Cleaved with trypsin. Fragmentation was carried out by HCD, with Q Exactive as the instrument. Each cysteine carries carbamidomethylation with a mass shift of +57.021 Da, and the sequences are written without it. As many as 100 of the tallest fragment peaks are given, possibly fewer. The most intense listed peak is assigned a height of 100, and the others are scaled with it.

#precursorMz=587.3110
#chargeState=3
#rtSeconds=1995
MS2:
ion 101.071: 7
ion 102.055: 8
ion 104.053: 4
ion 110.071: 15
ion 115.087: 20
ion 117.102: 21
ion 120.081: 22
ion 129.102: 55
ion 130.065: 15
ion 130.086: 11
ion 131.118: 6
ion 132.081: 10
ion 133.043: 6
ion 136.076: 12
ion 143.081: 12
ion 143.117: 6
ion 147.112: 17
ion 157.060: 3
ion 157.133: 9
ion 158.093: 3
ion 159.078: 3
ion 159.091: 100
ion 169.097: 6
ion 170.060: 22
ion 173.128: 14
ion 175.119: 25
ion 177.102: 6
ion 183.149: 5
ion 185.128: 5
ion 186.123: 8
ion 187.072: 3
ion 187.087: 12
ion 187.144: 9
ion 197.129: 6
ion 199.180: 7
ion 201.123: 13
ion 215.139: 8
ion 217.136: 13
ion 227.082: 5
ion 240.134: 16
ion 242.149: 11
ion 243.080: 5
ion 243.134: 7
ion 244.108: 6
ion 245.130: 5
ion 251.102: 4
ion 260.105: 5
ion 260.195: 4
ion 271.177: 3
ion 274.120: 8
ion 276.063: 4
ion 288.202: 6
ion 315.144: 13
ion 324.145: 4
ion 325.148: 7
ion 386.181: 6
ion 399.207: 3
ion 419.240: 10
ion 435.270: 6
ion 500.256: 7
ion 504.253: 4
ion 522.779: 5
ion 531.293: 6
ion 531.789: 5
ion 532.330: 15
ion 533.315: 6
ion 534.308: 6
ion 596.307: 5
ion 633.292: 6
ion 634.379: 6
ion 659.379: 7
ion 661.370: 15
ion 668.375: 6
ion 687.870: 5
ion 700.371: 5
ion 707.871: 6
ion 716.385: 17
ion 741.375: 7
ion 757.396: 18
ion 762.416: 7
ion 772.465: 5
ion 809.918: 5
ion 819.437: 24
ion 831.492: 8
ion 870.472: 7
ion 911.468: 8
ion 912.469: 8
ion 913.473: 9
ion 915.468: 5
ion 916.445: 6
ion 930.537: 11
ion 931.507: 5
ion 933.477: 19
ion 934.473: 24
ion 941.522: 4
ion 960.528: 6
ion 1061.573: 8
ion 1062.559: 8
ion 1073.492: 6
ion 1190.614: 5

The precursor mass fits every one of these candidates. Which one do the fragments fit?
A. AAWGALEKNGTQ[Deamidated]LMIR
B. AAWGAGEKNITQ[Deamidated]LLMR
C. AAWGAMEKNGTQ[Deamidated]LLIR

Candidate A. Matches (b and y ions) = 15 for A, 9 for B and 6 for C.

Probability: 99%
Peak labels:
* 159.091 = imm W
* 175.119 = y1+
* 819.437 = y7+
* 115.087 = a2+
* 933.477 = y8+
* 716.385 = y13++
* 532.330 = y4+
* 661.370 = y5+
* 315.144 = internal AWG
* 143.081 = b2+
* 242.149 = internal GAL
* 419.240 = y3+
* 102.055 = imm E
* 1061.573 = y9+
* 762.416 = y6+
* 916.445 = y8-NH3+
* 531.293 = y9++
* 707.871 = y13-NH3++
* 288.202 = y2+
* 386.181 = b4+
* 915.468 = y8-H2O+
* 522.779 = y9-NH3++
* 1190.614 = y10+
* 687.870 = y12++
* 104.053 = imm M
* 271.177 = y2-NH3+
* 158.093 = y1-NH3+